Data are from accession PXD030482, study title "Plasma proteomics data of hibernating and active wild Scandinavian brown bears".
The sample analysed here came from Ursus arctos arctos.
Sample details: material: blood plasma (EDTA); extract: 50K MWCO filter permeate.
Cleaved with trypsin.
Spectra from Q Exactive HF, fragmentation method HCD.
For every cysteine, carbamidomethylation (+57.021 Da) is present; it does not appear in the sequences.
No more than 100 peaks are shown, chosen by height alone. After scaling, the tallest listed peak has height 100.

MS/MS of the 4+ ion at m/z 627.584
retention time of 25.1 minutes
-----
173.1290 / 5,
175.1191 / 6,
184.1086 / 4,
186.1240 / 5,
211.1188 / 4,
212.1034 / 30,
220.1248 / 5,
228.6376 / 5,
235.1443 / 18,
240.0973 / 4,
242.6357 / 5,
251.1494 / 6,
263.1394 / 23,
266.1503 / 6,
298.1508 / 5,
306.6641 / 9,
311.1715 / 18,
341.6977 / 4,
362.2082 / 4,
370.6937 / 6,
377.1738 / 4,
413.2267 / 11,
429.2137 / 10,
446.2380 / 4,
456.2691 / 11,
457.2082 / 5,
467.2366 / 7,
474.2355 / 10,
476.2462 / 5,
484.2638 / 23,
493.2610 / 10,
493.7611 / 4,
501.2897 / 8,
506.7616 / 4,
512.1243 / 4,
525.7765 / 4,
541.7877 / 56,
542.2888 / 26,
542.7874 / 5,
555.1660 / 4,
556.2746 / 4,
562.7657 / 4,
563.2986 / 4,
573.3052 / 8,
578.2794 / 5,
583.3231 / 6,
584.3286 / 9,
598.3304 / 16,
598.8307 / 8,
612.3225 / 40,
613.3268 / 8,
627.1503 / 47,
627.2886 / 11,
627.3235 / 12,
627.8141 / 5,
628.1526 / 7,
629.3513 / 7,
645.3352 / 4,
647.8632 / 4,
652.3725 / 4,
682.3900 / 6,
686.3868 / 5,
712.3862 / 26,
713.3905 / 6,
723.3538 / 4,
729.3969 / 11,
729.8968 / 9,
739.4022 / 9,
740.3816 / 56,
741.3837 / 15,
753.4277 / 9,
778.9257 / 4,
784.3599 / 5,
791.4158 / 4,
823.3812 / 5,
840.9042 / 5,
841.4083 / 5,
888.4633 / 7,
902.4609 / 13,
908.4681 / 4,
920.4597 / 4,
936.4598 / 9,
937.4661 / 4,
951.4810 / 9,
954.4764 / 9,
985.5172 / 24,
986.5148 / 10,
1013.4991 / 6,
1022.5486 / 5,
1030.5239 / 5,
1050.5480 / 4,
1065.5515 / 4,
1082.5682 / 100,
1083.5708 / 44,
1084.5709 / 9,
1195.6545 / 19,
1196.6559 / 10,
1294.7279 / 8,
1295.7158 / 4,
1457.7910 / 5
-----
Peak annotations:
mz,ion
791.4158,y6
888.4633,y7
985.5172,y8
493.2610,y8^2
1082.5682,y9
541.7877,y9^2
1195.6545,y10
598.3304,y10^2
1294.7279,y11
647.8632,y11^2
1457.7910,y12
729.3969,y12^2
778.9257,y13^2
413.2267,b4
484.2638,b5
242.6357,b5^2
612.3225,b6
306.6641,b6^2
740.3816,b7
370.6937,b7^2
951.4810,b9
476.2462,b9^2
1050.5480,b10
525.7765,b10^2
1065.5515,y9-NH3
211.1188,b2-NH3
467.2366,b5-NH3
298.1508,b6-NH3^2
723.3538,b7-NH3
456.2691,a5
584.3286,a6
712.3862,a7
1022.5486,a10
184.1086,int PN-CO
212.1034,int PN
235.1443,int VY-CO
263.1394,int VY
311.1715,int PNV
362.2082,int VYV
474.2355,int PNVY
563.2986,int PPPRD
573.3052,int PNVYV
686.3868,int PNVYVL
493.7611,y8^2 isotope
542.2888,y9^2 isotope
542.7874,y9^2 2nd isotope
598.8307,y10^2 isotope
613.3268,b6 isotope
713.3905,a7 isotope
729.8968,y12^2 isotope
741.3837,b7 isotope
986.5148,y8 isotope
1083.5708,y9 isotope
1084.5709,y9 2nd isotope
1196.6559,y10 isotope
Possible identities:
  ARGQAQQPNVYVLPPPRDEMIK | 0.99
Modified residues: none
Chemical formula: C110H179N33O32S
Theoretical neutral mass: 2506.3115 Da
Intensity explained: 72%
Observed mass: 2506.307 Da
Order not fixed by the main ion series: A1-Q4, P8-N9, R17-K22